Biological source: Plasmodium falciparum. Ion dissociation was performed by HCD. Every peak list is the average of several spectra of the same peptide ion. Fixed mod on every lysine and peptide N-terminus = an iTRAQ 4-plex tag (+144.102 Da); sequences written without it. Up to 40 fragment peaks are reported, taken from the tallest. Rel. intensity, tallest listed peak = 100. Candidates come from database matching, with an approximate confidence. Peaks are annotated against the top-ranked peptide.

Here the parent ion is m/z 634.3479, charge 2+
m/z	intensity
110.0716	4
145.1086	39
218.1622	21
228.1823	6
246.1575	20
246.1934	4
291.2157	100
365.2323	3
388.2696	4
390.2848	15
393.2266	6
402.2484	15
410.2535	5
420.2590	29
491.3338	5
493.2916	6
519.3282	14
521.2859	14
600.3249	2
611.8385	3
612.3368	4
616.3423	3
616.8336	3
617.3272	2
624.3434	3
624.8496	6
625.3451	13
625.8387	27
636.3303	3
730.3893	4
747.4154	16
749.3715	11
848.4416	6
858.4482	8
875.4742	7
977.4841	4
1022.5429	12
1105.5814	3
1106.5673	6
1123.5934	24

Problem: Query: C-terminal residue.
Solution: The residue is lysine (K).

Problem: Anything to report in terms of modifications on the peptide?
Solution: No, none.

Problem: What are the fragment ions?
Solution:
mz,ion
291.2157,y1
420.2590,y2
519.3282,y3
747.4154,y5
875.4742,y6
1022.5429,y7
246.1575,b1
393.2266,b2
521.2859,b3
749.3715,b5
848.4416,b6
977.4841,b7
402.2484,y2-H2O
616.3423,y4-NH3
730.3893,y5-NH3
858.4482,y6-NH3
218.1622,a1
365.2323,a2
493.2916,a3
625.3451,precursor-H2O(2+)
625.8387,precursor-NH3(2+)
145.1086,cleaved tag

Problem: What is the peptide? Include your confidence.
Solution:
1) TFQNNVEK (0.99)

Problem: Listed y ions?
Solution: y1, y2, y3, y5, y6 and y7.

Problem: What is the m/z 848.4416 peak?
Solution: m/z 848.4416 is due to b6, that is, the first 6 residues (TFQNNV), charge 1+.